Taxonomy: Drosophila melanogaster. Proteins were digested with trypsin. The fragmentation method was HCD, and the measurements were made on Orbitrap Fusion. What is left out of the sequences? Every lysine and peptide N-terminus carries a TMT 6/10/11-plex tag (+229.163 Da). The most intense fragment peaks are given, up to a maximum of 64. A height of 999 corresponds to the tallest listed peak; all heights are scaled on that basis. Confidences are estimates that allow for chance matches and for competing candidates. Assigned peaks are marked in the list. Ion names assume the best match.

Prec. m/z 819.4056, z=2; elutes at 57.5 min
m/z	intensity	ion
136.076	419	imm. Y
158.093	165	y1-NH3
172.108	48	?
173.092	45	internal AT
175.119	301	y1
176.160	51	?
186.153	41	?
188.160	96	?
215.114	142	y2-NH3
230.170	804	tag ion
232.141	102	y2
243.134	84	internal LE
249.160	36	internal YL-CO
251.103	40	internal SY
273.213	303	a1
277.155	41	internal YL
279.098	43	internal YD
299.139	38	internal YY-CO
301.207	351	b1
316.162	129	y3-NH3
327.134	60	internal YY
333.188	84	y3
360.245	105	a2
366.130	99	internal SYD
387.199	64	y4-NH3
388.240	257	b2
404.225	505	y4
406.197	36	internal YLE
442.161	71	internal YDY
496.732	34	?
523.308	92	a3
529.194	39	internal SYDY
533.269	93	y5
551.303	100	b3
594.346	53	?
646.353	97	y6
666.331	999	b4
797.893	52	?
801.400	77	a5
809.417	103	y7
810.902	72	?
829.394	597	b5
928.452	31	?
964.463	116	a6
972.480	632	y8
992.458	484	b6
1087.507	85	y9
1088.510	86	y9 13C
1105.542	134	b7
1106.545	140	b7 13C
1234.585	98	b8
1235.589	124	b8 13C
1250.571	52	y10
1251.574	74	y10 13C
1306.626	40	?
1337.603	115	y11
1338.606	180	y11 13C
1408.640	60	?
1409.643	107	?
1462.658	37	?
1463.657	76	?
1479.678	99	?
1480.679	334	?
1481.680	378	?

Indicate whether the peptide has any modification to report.
The answer is no.

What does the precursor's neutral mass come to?
Neutral mass: 1636.797 Da; formula: (m/z − 1.00728) × 2.

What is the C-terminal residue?
That is arginine (R).

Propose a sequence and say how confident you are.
{"ASYDYYLEATGR": "almost certain"}

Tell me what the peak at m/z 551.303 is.
m/z 551.303, ion b3, the first 3 residues (ASY), charge 1+.

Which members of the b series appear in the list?
b1, b2, b3, b4, b5, b6, b7 and b8.

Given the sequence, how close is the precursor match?
The error is +1.9 ppm, given a calculated m/z of 819.4041.

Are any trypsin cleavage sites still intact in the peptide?
No site was missed.